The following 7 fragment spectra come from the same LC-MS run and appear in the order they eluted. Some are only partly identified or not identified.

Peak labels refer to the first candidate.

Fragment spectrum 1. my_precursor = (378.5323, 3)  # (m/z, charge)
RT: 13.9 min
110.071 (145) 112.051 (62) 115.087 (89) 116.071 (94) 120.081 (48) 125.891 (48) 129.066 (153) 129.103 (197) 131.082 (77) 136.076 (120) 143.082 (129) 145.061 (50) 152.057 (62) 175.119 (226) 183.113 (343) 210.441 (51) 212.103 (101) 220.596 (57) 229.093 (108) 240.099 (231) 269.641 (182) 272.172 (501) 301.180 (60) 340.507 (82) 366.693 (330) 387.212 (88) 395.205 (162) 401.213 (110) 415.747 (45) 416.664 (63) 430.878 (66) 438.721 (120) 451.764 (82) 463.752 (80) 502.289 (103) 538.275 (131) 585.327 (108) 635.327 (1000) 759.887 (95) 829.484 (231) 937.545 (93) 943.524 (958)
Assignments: nothing assigned
Peptide candidates: unknown

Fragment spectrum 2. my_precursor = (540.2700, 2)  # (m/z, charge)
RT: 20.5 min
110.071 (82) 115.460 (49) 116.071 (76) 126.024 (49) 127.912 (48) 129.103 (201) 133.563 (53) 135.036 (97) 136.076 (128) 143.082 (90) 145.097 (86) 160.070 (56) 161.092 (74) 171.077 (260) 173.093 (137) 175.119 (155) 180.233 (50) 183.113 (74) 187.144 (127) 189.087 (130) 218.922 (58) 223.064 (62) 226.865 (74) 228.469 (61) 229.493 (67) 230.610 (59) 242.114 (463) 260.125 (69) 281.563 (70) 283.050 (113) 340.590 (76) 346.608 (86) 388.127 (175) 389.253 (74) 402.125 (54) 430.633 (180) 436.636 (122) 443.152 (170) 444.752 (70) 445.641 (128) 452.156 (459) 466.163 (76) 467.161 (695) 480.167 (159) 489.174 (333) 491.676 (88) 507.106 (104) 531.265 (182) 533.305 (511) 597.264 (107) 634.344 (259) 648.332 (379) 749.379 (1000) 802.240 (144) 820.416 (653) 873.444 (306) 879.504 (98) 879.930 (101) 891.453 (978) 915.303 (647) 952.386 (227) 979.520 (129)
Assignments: y1+ +R at 175.119, y3+ +TL at 389.253, y5+ +GS at 533.305, y6+ +D at 648.332, y7+ +T at 749.379, y8+ +A at 820.416, y9+ +A at 891.453, b2+ +ST at 189.087, b3+ +A at 260.125, y9-H2O+ at 873.444, b2-H2O+ at 171.077, b3-H2O+ at 242.114, a2+ at 161.092, precursor-H2O++ at 531.265, internal-AA at 143.082, internal-TA-CO at 145.097, internal-TA at 173.093
Peptide candidates:
1. STAATDGSTLR (99%)

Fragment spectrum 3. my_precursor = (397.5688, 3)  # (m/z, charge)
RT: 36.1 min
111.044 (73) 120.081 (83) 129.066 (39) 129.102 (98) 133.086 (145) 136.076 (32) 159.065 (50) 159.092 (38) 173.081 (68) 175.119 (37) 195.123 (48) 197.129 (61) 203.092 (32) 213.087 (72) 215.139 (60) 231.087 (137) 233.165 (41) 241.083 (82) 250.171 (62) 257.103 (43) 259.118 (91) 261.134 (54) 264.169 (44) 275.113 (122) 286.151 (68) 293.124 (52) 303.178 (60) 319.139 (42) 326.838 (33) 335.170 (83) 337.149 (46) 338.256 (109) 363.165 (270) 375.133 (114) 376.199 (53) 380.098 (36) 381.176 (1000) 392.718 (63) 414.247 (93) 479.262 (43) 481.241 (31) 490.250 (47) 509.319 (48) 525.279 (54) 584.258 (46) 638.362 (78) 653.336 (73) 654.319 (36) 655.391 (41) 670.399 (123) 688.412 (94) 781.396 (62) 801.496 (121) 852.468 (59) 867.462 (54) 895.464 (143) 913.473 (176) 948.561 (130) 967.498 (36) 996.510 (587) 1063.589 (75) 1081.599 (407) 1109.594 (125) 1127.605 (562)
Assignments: y1+ +R at 175.119, y5+ at 688.412, y6+ +I at 801.496, y7+ +F at 948.561, y5-H2O+ at 670.399, a2+ at 215.139, F immonium at 120.081
Peptide candidates:
1. ELFIEQKKR (55%)

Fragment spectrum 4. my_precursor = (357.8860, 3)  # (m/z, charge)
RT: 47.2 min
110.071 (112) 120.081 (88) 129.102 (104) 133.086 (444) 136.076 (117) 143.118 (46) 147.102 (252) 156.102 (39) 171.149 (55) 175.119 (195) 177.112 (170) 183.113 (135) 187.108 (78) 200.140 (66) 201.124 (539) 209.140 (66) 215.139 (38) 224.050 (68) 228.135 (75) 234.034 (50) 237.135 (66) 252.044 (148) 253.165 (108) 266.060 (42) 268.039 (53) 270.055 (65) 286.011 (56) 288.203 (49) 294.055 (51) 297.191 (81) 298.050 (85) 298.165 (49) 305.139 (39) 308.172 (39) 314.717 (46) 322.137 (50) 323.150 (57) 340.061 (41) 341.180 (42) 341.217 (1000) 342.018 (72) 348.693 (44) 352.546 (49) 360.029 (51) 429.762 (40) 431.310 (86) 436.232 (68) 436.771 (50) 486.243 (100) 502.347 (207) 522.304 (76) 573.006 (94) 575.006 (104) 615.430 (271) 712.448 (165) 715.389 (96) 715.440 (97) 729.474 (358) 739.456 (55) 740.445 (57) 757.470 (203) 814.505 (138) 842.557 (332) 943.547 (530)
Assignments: nothing assigned
Peptide candidates: no confident match

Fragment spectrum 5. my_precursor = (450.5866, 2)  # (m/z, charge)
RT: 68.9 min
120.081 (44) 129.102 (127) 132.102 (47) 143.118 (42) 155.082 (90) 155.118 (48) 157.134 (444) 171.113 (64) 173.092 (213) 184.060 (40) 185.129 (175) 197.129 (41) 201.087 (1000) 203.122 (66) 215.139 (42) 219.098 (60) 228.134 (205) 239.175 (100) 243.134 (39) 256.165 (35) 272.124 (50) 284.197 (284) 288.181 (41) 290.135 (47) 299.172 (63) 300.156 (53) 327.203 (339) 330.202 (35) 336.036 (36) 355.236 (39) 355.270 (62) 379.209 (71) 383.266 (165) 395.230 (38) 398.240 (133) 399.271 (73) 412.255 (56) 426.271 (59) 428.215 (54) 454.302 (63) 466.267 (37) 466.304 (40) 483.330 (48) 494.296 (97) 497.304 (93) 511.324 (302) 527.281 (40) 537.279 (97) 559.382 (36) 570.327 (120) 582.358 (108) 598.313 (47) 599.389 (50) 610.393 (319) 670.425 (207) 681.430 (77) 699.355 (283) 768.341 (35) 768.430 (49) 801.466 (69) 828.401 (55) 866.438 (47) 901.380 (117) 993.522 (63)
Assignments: nothing assigned
Peptide candidates: unidentified

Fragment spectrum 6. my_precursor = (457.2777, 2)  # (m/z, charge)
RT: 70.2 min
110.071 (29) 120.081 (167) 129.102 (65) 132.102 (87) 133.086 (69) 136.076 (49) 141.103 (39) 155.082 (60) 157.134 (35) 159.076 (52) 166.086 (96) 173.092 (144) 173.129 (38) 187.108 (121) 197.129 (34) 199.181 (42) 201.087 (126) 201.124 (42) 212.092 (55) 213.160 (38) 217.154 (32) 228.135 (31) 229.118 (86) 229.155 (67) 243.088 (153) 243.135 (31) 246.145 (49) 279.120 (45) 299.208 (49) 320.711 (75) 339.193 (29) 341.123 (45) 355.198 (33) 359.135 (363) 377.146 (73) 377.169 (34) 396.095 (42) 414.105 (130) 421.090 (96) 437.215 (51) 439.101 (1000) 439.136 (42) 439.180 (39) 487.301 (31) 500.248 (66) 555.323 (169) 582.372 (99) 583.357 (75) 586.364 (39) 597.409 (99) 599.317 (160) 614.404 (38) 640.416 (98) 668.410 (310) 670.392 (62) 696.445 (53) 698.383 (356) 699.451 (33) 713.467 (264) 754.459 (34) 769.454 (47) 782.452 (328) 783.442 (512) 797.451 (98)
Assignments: y1+ +L at 132.102, y2+ +N at 246.145, y5+ +RVI at 614.404, y6+ +V at 713.467, b2+ +AE at 201.087, b5+ +VRV at 555.323, b6+ +I at 668.410, b7+ +N at 782.452, y2-H2O+ at 228.135, y2-NH3+ at 229.118, y6-NH3+ at 696.445, a2+ at 173.092, a6+ at 640.416, a7+ at 754.459
Peptide candidates:
1. AEVRVINL (85%)

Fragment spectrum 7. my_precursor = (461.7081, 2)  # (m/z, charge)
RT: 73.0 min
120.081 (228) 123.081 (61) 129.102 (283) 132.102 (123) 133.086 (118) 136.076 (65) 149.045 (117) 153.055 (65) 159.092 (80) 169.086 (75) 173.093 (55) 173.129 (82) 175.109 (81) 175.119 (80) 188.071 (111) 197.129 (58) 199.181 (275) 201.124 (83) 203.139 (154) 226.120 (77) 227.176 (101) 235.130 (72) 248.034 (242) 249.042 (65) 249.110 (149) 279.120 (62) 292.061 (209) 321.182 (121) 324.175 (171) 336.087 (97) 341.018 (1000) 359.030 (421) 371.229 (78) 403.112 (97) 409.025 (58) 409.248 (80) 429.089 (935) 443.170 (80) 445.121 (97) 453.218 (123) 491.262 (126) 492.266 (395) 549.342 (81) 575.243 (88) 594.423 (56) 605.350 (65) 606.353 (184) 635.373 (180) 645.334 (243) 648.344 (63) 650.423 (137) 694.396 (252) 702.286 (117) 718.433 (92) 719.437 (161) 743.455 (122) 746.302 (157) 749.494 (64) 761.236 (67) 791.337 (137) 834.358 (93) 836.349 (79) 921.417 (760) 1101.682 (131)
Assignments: nothing assigned
Peptide candidates: no peptide assigned

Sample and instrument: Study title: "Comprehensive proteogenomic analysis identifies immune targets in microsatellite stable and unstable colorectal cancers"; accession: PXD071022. Sample species: Homo sapiens. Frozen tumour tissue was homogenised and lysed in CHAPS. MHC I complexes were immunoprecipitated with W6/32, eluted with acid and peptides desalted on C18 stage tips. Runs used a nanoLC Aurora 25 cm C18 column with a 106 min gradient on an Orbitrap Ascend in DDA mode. Recorded for this sample: material: primary tumor tissue (colon); clinical group: colorectal adenocarcinoma; extract: HLA class I peptides (W6/32 immunoprecipitation). The analysis was done without digesting the sample with a protease. Spectra were acquired on Orbitrap Ascend.